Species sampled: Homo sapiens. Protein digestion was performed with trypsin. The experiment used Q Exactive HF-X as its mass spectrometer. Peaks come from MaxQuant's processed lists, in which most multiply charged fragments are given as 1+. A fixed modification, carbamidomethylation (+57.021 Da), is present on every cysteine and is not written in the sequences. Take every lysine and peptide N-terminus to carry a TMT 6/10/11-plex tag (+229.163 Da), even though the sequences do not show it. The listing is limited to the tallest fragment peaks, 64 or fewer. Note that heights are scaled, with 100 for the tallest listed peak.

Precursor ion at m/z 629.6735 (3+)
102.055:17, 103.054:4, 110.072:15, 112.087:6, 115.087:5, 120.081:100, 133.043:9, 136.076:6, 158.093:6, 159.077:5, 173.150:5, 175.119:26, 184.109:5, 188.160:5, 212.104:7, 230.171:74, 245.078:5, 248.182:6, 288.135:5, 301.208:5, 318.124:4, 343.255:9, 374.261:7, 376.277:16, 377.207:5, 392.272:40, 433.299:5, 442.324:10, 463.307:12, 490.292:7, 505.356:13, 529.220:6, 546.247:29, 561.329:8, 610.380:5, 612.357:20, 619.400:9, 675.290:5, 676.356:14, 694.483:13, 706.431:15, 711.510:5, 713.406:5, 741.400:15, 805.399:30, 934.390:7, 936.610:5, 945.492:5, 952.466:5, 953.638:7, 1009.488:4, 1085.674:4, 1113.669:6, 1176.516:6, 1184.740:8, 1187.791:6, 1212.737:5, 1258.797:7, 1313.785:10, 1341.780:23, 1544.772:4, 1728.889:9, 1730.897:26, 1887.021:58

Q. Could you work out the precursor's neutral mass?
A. It is 1885.999 Da, since (m/z − 1.00728) × 3 gives that value.

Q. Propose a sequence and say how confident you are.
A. IVLRLECVEPNCR
Certainty: very strong

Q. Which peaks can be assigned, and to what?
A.
y1: 175.119
y4: 546.247
y5: 675.290
y7: 934.390
y9: 1176.516
y12: 1544.772
b1: 343.255
b2: 442.324
b4: 711.510
b6: 953.638
b7: 1113.669
b8: 1212.737
b9: 1341.780
y1-NH3: 158.093
y2-NH3: 318.124
y4-NH3: 529.220
b4-NH3: 694.483
b6-NH3: 936.610
a7: 1085.674
a8: 1184.740
a9: 1313.785
prec: 1887.021
E immonium: 102.055
R-NH3 immonium: 112.087
C(cam) immonium: 133.043
intact tag: 230.171

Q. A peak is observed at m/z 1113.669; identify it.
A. m/z 1113.669 = b7; the first 7 residues (IVLRLEC), charge 1+.